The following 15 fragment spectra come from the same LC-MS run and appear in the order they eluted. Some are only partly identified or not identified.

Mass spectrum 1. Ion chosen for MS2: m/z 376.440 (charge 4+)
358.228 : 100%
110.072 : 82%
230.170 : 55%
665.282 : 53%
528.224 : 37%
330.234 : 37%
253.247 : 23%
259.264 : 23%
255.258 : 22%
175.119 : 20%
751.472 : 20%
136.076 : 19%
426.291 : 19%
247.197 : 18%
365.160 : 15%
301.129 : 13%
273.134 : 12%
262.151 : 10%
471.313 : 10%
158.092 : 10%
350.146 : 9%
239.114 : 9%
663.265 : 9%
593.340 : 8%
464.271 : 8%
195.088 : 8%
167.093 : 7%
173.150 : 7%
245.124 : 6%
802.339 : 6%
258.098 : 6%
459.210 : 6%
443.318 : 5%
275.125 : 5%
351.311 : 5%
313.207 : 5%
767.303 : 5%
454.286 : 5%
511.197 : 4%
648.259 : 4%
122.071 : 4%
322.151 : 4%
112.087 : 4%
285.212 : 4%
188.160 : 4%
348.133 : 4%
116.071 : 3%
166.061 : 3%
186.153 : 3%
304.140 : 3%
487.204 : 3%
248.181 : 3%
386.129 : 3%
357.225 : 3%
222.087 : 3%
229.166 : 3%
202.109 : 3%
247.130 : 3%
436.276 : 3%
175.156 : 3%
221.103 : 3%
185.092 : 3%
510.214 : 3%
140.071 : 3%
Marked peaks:
y1	175.119
y2	262.151
y3	365.160
y4	528.224
y5	665.282
y6	802.339
b1	358.228
b2	471.313
y1-NH3	158.092
y2-NH3	245.124
y3-NH3	348.133
y4-H2O	510.214
y4-NH3	511.197
y5-NH3	648.259
b2-NH3	454.286
a1	330.234
a2	443.318
TH-H2O internal	221.103
TH internal	239.114
HH-CO internal	247.130
HY-CO internal	273.134
HH internal	275.125
HY internal	301.129
Imm-H	110.072
Imm-R-NH3	112.087
Imm-Y	136.076
whole tag	230.170
Match: [+229.1629]-QIETHHYCSR
Chance of being right: 90%
Other possibilities: none

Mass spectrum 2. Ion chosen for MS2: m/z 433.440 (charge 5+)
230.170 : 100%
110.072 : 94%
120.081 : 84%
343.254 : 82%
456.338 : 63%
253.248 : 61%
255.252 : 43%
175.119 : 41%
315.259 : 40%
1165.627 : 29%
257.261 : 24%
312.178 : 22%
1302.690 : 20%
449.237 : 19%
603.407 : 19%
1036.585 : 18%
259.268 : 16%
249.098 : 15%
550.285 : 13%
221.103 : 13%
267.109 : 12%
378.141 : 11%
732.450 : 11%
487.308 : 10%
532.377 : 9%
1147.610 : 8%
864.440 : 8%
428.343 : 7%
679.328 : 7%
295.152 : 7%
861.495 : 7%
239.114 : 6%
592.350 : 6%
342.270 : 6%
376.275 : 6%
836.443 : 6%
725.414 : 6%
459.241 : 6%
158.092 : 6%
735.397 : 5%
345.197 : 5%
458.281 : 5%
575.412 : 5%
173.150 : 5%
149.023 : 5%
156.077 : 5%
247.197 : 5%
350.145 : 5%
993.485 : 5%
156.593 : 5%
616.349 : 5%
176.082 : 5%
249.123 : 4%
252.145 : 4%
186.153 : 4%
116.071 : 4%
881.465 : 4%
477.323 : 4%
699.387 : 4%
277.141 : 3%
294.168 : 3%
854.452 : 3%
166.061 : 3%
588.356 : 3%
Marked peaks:
y1	175.119
y2	312.178
y2 2+	156.593
y3	449.237
y4	550.285
y5	679.328
y6	1036.585
y7	1165.627
y8	1302.690
b1	343.254
b2	456.338
b3	603.407
b4	732.450
b5	861.495
y1-NH3	158.092
y2-H2O	294.168
y2-NH3	295.152
y7-H2O	1147.610
a1	315.259
a2	428.343
a3	575.412
TH-H2O internal	221.103
TH internal	239.114
EH-H2O internal	249.098
EH internal	267.109
EK(tmt) internal	487.308
K(tmt)ET internal	588.356
EK(tmt)E internal	616.349
K(tmt)ETH internal	725.414
Imm-H	110.072
Imm-F	120.081
whole tag	230.170
Match: (tmt)-ILFEEHEK(tmt)ETHHR
Chance of being right: 75%
Other possibilities: none

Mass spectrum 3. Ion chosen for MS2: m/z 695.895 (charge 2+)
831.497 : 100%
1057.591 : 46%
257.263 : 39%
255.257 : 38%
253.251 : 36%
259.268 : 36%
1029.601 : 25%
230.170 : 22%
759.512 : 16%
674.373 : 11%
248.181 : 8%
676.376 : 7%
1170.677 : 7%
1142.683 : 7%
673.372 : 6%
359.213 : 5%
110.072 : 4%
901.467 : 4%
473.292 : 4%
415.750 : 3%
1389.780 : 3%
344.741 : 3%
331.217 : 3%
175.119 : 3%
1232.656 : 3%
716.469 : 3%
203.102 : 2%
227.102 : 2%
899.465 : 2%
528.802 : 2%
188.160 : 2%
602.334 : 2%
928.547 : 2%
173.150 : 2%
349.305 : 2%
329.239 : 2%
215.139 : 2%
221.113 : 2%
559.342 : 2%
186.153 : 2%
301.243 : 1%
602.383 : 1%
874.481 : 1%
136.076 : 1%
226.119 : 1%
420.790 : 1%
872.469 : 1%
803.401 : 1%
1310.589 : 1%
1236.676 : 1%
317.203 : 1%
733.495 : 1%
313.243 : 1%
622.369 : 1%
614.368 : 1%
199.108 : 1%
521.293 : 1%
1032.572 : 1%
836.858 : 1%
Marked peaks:
y2	221.113
y7	1032.572
b1	359.213
b2	716.469
b3	831.497
b4	928.547
b5	1057.591
b6	1170.677
y2-H2O	203.102
a1	331.217
a5	1029.601
a6	1142.683
whole tag	230.170
Match: (tmt)-EK(tmt)DPELTT
Chance of being right: 95%
Other possibilities: none
Residues whose order the peaks leave open: none

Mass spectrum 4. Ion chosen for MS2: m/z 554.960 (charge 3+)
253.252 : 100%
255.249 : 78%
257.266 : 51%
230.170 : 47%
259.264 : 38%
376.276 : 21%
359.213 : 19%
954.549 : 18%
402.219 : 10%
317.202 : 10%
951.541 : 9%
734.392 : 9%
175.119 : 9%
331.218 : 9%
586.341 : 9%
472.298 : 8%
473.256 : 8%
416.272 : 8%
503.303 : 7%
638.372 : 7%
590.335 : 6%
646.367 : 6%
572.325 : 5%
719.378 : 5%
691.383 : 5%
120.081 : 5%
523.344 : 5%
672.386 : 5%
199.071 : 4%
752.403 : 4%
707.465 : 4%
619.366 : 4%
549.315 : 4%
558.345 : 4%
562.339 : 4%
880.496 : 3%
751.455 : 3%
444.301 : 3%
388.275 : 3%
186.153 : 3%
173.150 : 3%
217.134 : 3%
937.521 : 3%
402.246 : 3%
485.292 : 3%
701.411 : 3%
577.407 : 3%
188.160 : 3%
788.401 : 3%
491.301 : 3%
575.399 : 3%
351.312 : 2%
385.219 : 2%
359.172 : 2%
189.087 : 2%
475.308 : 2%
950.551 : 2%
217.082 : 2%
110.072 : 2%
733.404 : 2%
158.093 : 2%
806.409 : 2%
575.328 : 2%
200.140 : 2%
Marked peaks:
y1	175.119
b1	317.202
b2	416.272
b3	503.303
b5	691.383
y1-NH3	158.093
b3-H2O	485.292
b4-H2O	586.341
a2	388.275
a3	475.308
Imm-H	110.072
whole tag	230.170
Match: (tmt)-SVSTSHTTISGGGSR
Chance of being right: 85%
Other possibilities: none
Residues whose order the peaks leave open: T4-S5, H6-S14

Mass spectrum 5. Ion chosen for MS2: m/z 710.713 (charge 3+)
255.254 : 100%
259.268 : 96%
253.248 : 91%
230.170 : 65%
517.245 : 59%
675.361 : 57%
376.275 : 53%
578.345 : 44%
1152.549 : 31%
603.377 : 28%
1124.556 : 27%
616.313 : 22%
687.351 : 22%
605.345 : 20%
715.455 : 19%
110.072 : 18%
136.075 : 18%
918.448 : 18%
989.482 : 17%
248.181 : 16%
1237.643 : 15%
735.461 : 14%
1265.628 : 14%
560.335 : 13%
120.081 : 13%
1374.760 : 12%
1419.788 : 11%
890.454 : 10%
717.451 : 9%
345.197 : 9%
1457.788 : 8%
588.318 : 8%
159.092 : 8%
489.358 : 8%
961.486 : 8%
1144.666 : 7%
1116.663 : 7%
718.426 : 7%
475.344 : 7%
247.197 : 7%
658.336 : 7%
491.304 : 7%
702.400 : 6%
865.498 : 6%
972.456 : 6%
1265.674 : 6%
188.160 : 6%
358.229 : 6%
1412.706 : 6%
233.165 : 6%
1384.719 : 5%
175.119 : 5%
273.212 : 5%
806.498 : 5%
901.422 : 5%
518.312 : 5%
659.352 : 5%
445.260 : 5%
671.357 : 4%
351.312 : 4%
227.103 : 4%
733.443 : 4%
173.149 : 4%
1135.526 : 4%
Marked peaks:
y1	376.275
y2	491.304
y3	605.345
y4	718.426
y5	865.498
b3	560.335
b4	675.361
b6	918.448
b7	989.482
b8	1152.549
b9	1265.628
b10	1412.706
y3-NH3	588.318
b4-NH3	658.336
b6-NH3	901.422
b7-NH3	972.456
b8-NH3	1135.526
a6	890.454
a7	961.486
a8	1124.556
a9	1237.643
Imm-F	120.081
Imm-Y	136.075
whole tag	230.170
Match: (tmt)-SSRN(deam)NEAYLFINDK(tmt)
Chance of being right: 99%
Other possibilities: none
Residues whose order the peaks leave open: S1-R3, N5-E6

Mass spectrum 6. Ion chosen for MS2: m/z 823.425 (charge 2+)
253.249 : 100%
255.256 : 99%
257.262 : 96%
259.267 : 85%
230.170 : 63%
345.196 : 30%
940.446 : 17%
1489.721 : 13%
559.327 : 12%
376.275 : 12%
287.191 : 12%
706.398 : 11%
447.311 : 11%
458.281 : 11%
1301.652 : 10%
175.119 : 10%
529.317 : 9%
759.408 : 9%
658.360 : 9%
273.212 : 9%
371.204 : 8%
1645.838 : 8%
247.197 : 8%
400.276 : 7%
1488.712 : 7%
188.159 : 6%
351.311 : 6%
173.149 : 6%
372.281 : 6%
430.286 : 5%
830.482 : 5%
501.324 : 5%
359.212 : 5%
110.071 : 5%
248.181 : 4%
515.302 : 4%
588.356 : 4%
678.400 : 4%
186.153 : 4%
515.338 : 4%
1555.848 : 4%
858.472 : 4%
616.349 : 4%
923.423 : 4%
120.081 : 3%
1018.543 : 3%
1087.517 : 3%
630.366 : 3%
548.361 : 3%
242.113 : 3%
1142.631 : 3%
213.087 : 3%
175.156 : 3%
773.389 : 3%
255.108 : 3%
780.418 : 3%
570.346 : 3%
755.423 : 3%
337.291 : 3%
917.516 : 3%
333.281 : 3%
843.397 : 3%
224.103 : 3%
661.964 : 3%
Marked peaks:
y1	175.119
y3	371.204
y8	843.397
y9	940.446
y10	1087.517
y12	1301.652
b1	345.196
b2	458.281
b3	559.327
b4	706.398
b8	1018.543
y2-NH3	255.108
y9-NH3	923.423
a2	430.286
a4	678.400
precursor	1645.838
Imm-F	120.081
whole tag	230.170
Match: (tmt)-DLTFPGSAQEVD(-h2o)R
Chance of being right: 90%
Other possibilities: none
Residues whose order the peaks leave open: G6-A8, Q9-E10, V11-D12

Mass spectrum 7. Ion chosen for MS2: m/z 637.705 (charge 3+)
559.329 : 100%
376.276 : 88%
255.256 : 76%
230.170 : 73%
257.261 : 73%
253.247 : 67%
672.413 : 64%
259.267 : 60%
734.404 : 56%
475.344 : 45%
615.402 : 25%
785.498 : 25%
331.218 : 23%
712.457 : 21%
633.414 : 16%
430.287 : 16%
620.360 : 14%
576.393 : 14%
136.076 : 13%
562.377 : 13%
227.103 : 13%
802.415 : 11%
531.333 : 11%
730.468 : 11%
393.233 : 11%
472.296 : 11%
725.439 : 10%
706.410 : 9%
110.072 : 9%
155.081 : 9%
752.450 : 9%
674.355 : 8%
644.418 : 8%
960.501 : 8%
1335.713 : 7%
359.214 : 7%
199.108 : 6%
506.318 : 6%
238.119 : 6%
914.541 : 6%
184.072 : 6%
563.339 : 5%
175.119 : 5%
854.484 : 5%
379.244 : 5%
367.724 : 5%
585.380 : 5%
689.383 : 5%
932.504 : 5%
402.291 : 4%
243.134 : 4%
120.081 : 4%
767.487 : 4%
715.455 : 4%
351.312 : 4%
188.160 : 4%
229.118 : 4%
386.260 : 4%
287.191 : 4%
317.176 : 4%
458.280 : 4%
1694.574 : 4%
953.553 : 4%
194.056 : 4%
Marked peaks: -
Match: unknown

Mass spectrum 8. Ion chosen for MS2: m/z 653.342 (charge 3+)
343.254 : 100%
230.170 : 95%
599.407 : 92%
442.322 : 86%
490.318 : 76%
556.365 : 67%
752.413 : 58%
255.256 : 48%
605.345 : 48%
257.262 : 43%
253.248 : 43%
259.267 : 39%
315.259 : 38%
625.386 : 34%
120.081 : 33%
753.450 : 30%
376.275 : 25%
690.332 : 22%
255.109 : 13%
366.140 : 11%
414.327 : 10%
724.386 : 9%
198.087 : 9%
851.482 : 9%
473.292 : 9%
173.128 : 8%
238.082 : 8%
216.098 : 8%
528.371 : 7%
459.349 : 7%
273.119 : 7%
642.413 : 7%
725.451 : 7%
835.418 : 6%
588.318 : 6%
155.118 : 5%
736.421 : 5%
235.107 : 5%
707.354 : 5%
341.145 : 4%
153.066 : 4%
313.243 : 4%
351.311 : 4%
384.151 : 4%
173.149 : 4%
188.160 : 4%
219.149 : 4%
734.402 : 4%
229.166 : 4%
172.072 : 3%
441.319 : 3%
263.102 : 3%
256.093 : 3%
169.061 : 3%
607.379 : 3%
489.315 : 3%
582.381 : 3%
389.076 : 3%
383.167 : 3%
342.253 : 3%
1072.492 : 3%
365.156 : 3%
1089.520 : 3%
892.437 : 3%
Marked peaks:
y1	376.275
y2	490.318
y3	605.345
y4	752.413
y5	851.482
b1	343.254
b2	442.322
b3	556.365
b4	707.354
b5	835.418
b6	892.437
y2-NH3	473.292
y3-NH3	588.318
y4-H2O	734.402
b4-NH3	690.332
b8-H2O	1089.520
a1	315.259
a2	414.327
a3	528.371
GN internal	172.072
NT-H2O internal	198.087
NT internal	216.098
FD-CO internal	235.107
GNT-H2O internal	255.109
FD internal	263.102
GNT internal	273.119
Imm-F	120.081
whole tag	230.170
Match: [+229.1629]-IVNC[+47.9847]QGNTVFDNK[+229.1629]
Chance of being right: 40%
Other possibilities: none

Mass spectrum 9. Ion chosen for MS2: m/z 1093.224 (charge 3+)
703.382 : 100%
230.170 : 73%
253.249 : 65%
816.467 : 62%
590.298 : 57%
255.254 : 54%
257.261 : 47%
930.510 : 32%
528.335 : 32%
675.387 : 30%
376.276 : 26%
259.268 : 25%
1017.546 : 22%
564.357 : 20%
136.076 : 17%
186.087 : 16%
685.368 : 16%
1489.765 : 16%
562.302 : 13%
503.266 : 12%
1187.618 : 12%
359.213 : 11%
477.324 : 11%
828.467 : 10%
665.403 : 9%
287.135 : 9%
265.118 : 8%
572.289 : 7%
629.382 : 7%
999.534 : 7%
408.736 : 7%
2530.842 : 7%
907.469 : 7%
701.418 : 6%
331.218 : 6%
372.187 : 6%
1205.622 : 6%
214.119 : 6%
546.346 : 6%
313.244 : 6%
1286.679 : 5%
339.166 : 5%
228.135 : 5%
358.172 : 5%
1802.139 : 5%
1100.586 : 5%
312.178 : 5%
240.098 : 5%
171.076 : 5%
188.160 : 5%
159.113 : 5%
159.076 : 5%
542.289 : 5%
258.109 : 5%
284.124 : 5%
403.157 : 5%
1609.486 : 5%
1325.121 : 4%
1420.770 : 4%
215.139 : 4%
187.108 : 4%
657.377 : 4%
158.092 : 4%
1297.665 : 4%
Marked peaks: -
Match: no confident match

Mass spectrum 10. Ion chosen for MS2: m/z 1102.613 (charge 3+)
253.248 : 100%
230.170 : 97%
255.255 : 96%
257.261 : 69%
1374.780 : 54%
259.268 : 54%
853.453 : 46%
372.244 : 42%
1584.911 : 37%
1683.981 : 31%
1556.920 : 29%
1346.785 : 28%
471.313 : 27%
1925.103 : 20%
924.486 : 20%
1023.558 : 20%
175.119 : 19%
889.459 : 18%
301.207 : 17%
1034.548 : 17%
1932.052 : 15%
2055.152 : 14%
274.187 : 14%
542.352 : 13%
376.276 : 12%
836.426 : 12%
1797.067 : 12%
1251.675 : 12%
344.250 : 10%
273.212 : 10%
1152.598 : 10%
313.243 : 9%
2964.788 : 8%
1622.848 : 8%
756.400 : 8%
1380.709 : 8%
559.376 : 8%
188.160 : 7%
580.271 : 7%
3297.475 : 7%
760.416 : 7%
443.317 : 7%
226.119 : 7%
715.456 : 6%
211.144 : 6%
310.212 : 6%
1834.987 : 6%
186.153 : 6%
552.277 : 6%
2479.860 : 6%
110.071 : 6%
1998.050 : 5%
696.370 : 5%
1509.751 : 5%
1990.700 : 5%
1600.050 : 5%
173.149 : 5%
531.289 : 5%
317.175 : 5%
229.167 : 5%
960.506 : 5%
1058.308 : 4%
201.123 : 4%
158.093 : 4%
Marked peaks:
y1	175.119
y2	274.187
y5	531.289
y7	756.400
y8	853.453
y9	924.486
y10	1023.558
y11	1152.598
y12	1251.675
y13	1380.709
y14	1509.751
y15	1622.848
y17	1834.987
y18	1932.052
b1	301.207
b2	372.244
b3	471.313
b4	542.352
b5	760.416
b6	889.459
b7	960.506
b9	1374.780
b11	1584.911
b12	1683.981
b13	1797.067
b15	2055.152
y1-NH3	158.093
y8-NH3	836.426
a1	273.212
a2	344.250
a3	443.317
a9	1346.785
a11	1556.920
PL internal	211.144
PQ internal	226.119
PLV internal	310.212
PPQAGE internal	580.271
whole tag	230.170
Match: (tmt)-AAVAW(diox)EAGK(tmt)PLVIEEVEVAPPQAGEVR
Chance of being right: 90%
Other possibilities: none
Residues whose order the peaks leave open: G8-K9, P21-Q22, A23-E25

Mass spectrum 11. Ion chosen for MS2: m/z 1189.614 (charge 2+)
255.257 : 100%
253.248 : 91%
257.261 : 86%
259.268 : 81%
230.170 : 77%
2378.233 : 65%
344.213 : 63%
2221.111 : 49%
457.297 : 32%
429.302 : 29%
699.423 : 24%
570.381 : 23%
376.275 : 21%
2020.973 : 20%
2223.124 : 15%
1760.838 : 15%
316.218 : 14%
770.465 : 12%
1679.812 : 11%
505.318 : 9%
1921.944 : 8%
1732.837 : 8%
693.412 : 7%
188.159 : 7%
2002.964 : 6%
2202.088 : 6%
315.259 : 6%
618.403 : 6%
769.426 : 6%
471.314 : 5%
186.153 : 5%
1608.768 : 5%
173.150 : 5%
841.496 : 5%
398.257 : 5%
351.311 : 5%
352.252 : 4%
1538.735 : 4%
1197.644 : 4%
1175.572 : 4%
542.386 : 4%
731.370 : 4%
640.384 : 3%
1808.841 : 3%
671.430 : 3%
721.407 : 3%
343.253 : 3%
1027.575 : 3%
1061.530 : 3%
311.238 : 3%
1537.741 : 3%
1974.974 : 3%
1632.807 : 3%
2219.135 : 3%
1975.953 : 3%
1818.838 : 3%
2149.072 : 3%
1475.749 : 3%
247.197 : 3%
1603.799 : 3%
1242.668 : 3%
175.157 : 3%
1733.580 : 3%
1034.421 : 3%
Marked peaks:
y1	376.275
y2	505.318
y3	618.403
y4	769.426
y6	1061.530
y7	1175.572
y10	1537.741
y11	1608.768
y12	1679.812
y13	1808.841
y14	1921.944
b1	344.213
b2	457.297
b3	570.381
b4	699.423
b5	770.465
b6	841.496
b13	1760.838
b15	2002.964
a1	316.218
a2	429.302
a3	542.386
a4	671.430
a13	1732.837
precursor	2378.233
whole tag	230.170
y10 iso1	1538.735
Match: (tmt)-NILEAAFNTNYEEIEK(tmt) and a sodium ion in place of a proton (+21.982 Da), position not fixed by the fragments
Chance of being right: 90%
Other possibilities: none

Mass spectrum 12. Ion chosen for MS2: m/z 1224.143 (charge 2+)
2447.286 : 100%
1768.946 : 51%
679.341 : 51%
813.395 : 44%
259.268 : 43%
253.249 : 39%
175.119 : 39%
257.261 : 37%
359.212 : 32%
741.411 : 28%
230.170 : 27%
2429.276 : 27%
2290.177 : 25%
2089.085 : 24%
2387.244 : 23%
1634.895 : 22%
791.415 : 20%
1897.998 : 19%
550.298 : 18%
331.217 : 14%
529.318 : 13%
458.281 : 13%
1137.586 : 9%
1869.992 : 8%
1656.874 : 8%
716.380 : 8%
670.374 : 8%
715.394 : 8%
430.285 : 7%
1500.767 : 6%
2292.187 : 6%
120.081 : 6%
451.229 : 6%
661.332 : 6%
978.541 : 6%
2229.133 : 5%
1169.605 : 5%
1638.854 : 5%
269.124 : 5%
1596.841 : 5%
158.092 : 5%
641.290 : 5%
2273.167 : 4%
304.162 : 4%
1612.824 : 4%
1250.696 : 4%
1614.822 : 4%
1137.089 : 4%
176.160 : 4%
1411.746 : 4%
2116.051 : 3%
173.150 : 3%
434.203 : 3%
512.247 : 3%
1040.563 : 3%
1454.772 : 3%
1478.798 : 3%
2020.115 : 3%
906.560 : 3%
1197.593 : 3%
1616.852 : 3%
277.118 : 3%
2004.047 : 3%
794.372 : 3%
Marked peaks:
y1	175.119
y2	304.162
y3	451.229
y4	550.298
y5	679.341
y6	794.372
y8	1250.696
y12	1634.895
y16	2089.085
b1	359.212
b2	458.281
b3	529.318
b5	813.395
b9	1197.593
b12	1768.946
b13	1897.998
b16	2273.167
b16 2+	1137.089
y1-NH3	158.092
y3-NH3	434.203
y5-H2O	661.332
a1	331.217
a2	430.285
a9	1169.605
a13	1869.992
precursor	2447.286
FE internal	277.118
Imm-F	120.081
whole tag	230.170
b16 2+ iso1	1137.586
Match: (tmt)-EVAFDIAAEK(tmt)VDEVFER and a sodium ion in place of a proton (+21.982 Da), position not fixed by the fragments
Chance of being right: 90%
Other possibilities: none

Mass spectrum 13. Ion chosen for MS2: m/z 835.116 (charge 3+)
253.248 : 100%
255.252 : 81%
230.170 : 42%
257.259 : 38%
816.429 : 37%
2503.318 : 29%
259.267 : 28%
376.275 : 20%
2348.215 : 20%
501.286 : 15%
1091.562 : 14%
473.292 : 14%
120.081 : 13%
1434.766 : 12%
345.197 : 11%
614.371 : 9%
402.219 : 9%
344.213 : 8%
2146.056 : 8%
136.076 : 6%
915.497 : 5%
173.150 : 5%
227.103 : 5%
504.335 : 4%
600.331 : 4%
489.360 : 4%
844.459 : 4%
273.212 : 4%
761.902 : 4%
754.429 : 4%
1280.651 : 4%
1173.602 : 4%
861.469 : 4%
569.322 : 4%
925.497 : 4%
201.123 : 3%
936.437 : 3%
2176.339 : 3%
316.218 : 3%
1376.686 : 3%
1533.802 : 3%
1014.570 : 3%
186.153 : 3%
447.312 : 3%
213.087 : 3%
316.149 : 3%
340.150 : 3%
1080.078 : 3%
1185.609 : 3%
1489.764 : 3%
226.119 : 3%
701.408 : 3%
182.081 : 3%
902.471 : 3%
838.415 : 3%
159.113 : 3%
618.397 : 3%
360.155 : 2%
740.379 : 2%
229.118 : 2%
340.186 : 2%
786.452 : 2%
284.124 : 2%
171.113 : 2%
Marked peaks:
y1	376.275
y2	504.335
y4	754.429
y10	1376.686
y11	1489.764
y13 2+	844.459
y18 2+	1080.078
b1	345.197
b2	402.219
b3	501.286
b4	614.371
b5	701.408
b6	816.429
b7	915.497
b8	1014.570
b12	1434.766
a3	473.292
precursor	2503.318
LSD internal	316.149
Imm-Y	136.076
whole tag	230.170
Match: (tmt)-DGVLSDVVLGLDSVESYQK(tmt) and a sodium ion in place of a proton (+21.982 Da), position not fixed by the fragments
Chance of being right: 90%
Other possibilities: none

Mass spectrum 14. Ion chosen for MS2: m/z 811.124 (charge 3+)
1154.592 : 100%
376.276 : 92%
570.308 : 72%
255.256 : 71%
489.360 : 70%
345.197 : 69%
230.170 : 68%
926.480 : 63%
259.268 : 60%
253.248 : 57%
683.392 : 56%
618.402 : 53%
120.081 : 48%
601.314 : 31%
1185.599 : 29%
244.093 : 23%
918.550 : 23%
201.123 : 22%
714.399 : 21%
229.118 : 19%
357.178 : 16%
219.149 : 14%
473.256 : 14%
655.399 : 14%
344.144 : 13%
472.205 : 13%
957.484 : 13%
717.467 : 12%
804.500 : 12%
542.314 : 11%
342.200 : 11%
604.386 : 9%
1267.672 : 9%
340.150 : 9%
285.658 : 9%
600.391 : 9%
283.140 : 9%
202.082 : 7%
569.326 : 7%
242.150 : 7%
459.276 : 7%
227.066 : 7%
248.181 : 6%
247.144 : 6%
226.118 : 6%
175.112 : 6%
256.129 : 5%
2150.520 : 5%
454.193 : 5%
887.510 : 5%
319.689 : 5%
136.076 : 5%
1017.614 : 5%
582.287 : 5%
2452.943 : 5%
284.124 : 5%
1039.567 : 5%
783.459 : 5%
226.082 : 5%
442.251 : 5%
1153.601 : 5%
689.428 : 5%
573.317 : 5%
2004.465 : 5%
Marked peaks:
y1	376.276
y2	489.360
y3	618.402
y4	717.467
y5	804.500
y6	918.550
y7	1017.614
b1	345.197
b2	442.251
b3	570.308
b4	683.392
b6	926.480
b7	1039.567
b8	1154.592
b9	1267.672
y3-H2O	600.391
a3	542.314
a4	655.399
DL-CO internal	201.123
NS internal	202.082
FV-CO internal	219.149
PQ internal	226.118
DL internal	229.118
QL internal	242.150
QD internal	244.093
FV internal	247.144
LDI internal	342.200
DLD internal	344.144
LQD internal	357.178
QDLD internal	472.205
PQLQD internal	582.287
Imm-F	120.081
whole tag	230.170
Match: (tmt)-N(deam)PQLQDLDIFVNSVEIK(tmt)
Chance of being right: 99%
Other possibilities: none
Residues whose order the peaks leave open: Q5-D6

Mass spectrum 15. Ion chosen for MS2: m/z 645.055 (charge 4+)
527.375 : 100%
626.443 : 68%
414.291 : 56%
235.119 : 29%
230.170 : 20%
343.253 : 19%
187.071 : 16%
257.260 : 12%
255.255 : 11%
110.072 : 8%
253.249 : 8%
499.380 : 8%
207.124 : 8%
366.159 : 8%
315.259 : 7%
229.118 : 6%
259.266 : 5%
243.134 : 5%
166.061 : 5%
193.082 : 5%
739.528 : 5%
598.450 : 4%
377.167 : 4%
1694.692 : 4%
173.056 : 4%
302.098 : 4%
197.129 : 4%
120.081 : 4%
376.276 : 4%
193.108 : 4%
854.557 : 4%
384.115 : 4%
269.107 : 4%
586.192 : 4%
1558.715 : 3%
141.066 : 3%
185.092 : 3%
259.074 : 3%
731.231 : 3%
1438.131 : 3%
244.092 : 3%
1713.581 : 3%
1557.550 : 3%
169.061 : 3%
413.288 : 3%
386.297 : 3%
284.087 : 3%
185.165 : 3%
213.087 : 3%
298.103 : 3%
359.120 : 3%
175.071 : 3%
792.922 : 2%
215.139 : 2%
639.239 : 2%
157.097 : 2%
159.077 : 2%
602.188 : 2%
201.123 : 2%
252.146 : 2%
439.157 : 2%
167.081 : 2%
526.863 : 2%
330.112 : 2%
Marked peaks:
y2	193.082
y4	377.167
b1	343.253
b2	414.291
b3	527.375
b4	626.443
b5	739.528
b6	854.557
y2-H2O	175.071
a1	315.259
a2	386.297
a3	499.380
a4	598.450
PS-CO internal	157.097
GE-CO internal	159.077
PS-H2O internal	167.081
GE-H2O internal	169.061
DG internal	173.056
PS internal	185.092
GE internal	187.071
ID-CO internal	201.123
PH-CO internal	207.124
EL-CO internal	215.139
ID internal	229.118
PH internal	235.119
EL internal	243.134
GEG internal	244.092
HM internal	269.107
DGE-H2O internal	284.087
DGE internal	302.098
DGEG internal	359.120
PHM internal	366.159
C[+45.9877]PH internal	384.115
Imm-H	110.072
whole tag	230.170
Match: [+229.1629]-IALVIDGEGELEM[+15.9949]AC[+45.9877]PHMPSSS
Chance of being right: 45%
Other possibilities: [+229.1629]-IALVIDGEGELEMAC[+45.9877]PHM[+15.9949]PSSS 30%; [+229.1629]-IALVIDGEGELEMAC[+45.9877]PH[+15.9949]MPSSS 5%; [+229.1629]-IALVIDGEGELEMAC[+45.9877]P[+15.9949]HMPSSS 5%

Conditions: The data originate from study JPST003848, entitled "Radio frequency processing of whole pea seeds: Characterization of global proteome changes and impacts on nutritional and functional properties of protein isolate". The sample originates from Lathyrus oleraceus subsp. oleraceus. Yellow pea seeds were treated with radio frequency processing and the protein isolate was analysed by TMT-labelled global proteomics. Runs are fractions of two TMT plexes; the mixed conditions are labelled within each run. Protease used: trypsin. Instrument | Q Exactive.